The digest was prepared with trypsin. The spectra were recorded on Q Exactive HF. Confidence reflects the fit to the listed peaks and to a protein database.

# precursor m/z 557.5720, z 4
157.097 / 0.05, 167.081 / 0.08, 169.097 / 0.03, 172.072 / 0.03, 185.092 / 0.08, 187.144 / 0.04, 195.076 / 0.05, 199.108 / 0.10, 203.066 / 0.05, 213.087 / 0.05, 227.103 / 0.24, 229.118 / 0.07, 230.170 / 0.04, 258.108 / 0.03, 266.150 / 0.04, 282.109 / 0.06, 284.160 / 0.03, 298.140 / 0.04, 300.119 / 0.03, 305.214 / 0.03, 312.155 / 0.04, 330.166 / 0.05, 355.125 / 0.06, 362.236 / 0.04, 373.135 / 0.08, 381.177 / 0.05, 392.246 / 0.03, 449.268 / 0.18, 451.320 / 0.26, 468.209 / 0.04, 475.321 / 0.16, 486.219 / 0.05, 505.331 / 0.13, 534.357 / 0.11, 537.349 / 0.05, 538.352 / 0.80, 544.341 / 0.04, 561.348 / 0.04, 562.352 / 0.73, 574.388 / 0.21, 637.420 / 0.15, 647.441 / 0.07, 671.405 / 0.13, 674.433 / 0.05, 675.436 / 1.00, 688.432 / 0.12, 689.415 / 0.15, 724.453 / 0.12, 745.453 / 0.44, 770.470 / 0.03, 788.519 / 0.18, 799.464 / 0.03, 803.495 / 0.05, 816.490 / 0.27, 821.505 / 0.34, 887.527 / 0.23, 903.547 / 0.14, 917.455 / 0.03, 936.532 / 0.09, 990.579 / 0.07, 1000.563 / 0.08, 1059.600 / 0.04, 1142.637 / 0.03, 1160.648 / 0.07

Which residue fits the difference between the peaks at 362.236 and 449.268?
The two peaks differ by 87.032; this matches serine (S), residue mass 87.032.

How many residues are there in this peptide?
Its length is 16 residues.

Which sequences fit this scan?
[TMTpro]-GSLLIDSSTIDPSVSK[TMTpro]
Posterior probability: 99%

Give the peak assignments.
451.320  y1 +K[TMTpro]
538.352  y2 +S
637.420  y3 +V
724.453  y4 +S
821.505  y5 +P
936.532  y6 +D
362.236  b1 +[TMTpro]-G
449.268  b2 +S
562.352  b3 +L
675.436  b4 +L
788.519  b5 +I
903.547  b6 +D
990.579  b7 +S
803.495  y5-H2O
544.341  b3-H2O
1059.600  b8-H2O
1160.648  b9-H2O
534.357  a3
647.441  a4
157.097  int. PS-CO
167.081  int. PS-H2O
185.092  int. PS
203.066  int. DS
213.087  int. DP
229.118  int. ID
266.150  int. PSV-H2O
282.109  int. DPS-H2O
284.160  int. PSV
300.119  int. DPS
312.155  int. TID-H2O
330.166  int. TID
305.214  whole tag

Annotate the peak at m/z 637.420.
m/z 637.420 is identified as y3, representing the last 3 residues (VSK), charge 1+.